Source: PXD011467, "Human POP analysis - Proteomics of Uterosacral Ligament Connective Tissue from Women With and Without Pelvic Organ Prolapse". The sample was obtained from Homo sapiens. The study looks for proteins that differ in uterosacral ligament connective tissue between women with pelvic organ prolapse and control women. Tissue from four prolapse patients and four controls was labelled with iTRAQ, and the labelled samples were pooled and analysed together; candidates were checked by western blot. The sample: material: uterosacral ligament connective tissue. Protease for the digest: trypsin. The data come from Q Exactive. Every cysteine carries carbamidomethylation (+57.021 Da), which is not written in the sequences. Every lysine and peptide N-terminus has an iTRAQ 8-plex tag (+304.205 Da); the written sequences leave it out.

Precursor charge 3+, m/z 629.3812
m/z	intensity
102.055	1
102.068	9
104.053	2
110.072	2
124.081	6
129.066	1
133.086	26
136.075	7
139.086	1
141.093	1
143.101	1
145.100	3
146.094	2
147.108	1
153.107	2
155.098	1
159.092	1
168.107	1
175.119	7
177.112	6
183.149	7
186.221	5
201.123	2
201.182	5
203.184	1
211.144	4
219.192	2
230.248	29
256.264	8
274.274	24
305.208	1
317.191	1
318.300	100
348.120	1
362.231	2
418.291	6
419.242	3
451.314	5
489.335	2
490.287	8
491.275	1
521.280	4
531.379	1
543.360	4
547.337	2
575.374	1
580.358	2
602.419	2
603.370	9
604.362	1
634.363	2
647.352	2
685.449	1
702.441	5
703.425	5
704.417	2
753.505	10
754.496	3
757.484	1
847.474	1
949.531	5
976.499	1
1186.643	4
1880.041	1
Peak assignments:
ion	m/z
y1 +R	175.119
y3 +AA	317.191
y5 +LL	543.360
y7 +PL	753.505
y14+++	490.287
b1 +L	418.291
b2 +A	489.335
b3 +L	602.419
b6 +TMD	949.531
y12-NH3++	634.363
b4-H2O	685.449
Imm-M	104.053
Top hit: LALTMDLAPLLLAAR - strong, 90%
Modifications: only the fixed ones
Elemental formula: C79[13C]7H152N21[15N]O22S
Error: -8.5 ppm
Cleavages seen: 8 of 14
Organism: Homo sapiens
Precursor neutral mass: 1885.122 Da
Residues the ladder does not order: T4-D6, L7-A8, P9-L10